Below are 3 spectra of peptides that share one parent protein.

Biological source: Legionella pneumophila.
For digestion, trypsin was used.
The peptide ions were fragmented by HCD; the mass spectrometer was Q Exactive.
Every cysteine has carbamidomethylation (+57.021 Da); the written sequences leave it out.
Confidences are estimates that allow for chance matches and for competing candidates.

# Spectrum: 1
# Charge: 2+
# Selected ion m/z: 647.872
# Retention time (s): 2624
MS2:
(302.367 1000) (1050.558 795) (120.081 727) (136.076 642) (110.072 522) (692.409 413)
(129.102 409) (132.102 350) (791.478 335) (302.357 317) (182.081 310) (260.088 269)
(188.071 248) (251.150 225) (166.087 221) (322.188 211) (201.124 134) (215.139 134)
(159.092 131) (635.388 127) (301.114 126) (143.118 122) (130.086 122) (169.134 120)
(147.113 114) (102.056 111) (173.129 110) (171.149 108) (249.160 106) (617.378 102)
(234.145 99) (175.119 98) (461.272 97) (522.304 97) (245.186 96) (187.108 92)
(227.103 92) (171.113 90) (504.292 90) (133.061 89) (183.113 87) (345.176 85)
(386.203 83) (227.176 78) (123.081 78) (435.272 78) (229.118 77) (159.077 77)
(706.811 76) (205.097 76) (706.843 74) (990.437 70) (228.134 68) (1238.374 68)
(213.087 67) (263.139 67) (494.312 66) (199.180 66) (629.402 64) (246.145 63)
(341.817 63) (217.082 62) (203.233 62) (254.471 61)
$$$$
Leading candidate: IHALSIGVSDGLL
Match confidence: very high
Peak identities: 132.10 (y1) | 245.19 (y2) | 251.15 (b2) | 322.19 (b3) | 435.27 (b4) | 522.30 (b5) | 635.39 (b6) | 692.41 (b7) | 791.48 (b8) | 1050.56 (b11) | 227.18 (y2-H2O) | 504.29 (b5-H2O) | 617.38 (b6-H2O) | 494.31 (a5) | 260.09 (internal SDG) | 110.07 (H immonium)

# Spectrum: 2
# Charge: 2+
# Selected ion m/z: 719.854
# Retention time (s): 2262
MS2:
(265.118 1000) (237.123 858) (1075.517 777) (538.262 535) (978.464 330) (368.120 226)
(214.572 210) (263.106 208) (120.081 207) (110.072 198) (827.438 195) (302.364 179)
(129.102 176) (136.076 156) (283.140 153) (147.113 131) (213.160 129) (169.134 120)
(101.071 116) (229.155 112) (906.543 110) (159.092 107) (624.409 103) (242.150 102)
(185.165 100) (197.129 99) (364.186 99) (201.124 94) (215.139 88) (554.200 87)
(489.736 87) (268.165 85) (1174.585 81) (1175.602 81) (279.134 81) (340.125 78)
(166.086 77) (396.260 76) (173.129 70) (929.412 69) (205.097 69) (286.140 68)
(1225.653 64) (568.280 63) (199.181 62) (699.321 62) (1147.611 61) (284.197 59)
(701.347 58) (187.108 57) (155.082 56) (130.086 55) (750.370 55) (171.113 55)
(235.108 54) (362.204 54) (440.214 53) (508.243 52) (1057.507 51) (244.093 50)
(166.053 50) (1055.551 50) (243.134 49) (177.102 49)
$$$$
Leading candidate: TYVPPMLEMTEK
Match confidence: very high
Peak identities: 147.11 (y1) | 508.24 (y4) | 750.37 (y6) | 978.46 (y8) | 489.74 (y8++) | 1075.52 (y9) | 538.26 (y9++) | 1174.59 (y10) | 265.12 (b2) | 364.19 (b3) | 129.10 (y1-H2O) | 130.09 (y1-NH3) | 1057.51 (y9-H2O) | 237.12 (a2) | 169.13 (internal VP-CO) | 197.13 (internal VP) | 215.14 (internal LE-CO) | 243.13 (internal LE) | 568.28 (internal PPMLE) | 699.32 (internal PPMLEM) | 136.08 (Y immonium)

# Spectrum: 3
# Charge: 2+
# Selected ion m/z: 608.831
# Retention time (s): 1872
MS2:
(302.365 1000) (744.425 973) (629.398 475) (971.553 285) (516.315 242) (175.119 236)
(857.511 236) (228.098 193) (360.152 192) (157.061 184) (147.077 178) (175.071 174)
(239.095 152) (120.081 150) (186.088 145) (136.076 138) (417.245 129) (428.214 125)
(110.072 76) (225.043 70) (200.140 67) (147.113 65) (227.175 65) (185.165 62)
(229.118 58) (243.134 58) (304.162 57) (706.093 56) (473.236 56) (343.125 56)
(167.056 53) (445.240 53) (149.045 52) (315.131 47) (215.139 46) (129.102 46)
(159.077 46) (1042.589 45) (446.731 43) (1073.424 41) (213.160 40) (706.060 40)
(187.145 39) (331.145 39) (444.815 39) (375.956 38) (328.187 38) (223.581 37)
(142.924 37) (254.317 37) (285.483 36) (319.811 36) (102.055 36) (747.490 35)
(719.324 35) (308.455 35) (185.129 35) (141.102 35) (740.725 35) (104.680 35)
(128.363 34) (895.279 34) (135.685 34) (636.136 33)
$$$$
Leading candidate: SSANIDLVIER
Match confidence: very high
Peak identities: 175.12 (y1) | 304.16 (y2) | 417.25 (y3) | 516.32 (y4) | 629.40 (y5) | 744.43 (y6) | 857.51 (y7) | 971.55 (y8) | 1042.59 (y9) | 175.07 (b2) | 360.15 (b4) | 473.24 (b5) | 157.06 (b2-H2O) | 228.10 (b3-H2O) | 343.13 (b4-NH3) | 147.08 (a2) | 445.24 (a5) | 159.08 (internal SA) | 185.17 (internal LV-CO) | 186.09 (internal AN) | 213.16 (internal LV) | 215.14 (internal IE-CO) | 229.12 (internal ID) | 243.13 (internal IE) | 328.19 (internal DLV) | 102.06 (E immonium)

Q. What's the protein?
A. Adenosine monophosphate-protein hydrolase SidD (sidD, Q5ZSQ2).

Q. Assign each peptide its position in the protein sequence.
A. SSANIDLVIER (224-234), TYVPPMLEMTEK (252-263), IHALSIGVSDGLL (346-358).

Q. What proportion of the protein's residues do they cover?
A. Covered residues: 36/507 (7%).